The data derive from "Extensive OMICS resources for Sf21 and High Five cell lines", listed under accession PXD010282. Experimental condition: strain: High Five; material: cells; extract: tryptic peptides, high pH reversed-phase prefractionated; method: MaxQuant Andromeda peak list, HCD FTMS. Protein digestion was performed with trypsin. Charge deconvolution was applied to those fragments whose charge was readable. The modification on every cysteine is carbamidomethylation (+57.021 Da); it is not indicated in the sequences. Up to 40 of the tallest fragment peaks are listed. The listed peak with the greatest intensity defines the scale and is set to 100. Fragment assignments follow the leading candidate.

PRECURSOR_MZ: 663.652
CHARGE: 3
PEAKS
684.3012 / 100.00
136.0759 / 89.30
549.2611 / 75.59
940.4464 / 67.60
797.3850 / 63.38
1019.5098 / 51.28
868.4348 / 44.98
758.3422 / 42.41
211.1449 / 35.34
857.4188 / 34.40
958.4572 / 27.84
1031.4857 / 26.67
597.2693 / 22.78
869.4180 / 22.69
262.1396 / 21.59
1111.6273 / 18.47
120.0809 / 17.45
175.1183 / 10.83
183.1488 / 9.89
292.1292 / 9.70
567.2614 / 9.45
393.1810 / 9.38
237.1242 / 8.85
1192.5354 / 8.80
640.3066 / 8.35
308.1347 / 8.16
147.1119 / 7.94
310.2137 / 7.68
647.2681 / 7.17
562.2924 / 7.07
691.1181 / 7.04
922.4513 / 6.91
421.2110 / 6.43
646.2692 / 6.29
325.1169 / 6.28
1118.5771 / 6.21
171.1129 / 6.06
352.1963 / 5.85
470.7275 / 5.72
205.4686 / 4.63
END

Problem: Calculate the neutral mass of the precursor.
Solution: Multiplying (m/z − 1.00728) by 3 gives a neutral mass of 1987.934 Da.

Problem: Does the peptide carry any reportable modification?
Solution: Nope.

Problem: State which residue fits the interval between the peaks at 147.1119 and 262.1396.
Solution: The distance between the peaks is 115.0277, which fits the residue mass of aspartate (D), 115.0269.

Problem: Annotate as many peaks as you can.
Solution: 147.1119 = y1 +K; 262.1396 = y2 +D; 393.1810 = y3 +M; 597.2693 = y5 +GF; 684.3012 = y6 +S; 797.3850 = y7 +I; 868.4348 = y8 +A; 1031.4857 = y9 +Y; 352.1963 = b3 +ITH; 758.3422 = b7; 857.4188 = b8 +V; 958.4572 = b9 +T; 940.4464 = b9-H2O; 470.7275 = b9-H2O++; 292.1292 = int YAG; 120.0809 = immonium F; 136.0759 = immonium Y

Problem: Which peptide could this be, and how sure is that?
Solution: ITHYAGDVTYAISGFMDK
Certainty: firm

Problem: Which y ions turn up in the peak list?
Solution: y1, y2, y3, y5, y6, y7, y8 and y9.

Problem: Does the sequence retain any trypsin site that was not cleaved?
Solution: There are none.

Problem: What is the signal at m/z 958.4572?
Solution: The peak at m/z 958.4572 is the ion b9, which here means the first 9 residues (ITHYAGDVT), charge 1+.